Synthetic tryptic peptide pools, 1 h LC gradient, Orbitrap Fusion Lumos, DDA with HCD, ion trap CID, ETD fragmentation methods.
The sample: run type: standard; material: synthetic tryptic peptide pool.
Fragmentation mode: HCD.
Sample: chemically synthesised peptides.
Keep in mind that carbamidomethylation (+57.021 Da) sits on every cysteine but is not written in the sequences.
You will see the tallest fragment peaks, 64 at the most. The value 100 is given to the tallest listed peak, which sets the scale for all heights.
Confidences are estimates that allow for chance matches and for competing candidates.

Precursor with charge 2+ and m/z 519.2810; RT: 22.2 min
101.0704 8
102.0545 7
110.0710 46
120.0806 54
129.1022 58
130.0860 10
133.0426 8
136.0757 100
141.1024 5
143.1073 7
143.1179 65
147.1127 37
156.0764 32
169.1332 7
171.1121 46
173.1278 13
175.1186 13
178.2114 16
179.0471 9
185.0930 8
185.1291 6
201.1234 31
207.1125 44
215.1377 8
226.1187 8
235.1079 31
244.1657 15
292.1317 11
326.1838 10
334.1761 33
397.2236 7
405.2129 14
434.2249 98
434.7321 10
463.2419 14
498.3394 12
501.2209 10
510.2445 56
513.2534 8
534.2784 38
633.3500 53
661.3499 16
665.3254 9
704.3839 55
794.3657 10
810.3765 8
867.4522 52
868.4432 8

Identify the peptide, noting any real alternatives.
* AVYAVAHGLH | 0.99

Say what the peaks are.
110.0710 is H immonium; 136.0757 is Y immonium; 143.1179 is a2; 156.0764 is y1; 171.1121 is b2; 207.1125 is int(YA-CO); 235.1079 is int(YA); 326.1838 is y3; 334.1761 is b3; 405.2129 is b4; 434.2249 is y8 2+; 434.7321 is y8 2+ 13C; 463.2419 is y4; 534.2784 is y5; 633.3500 is y6; 704.3839 is y7; 867.4522 is y8; 868.4432 is y8 13C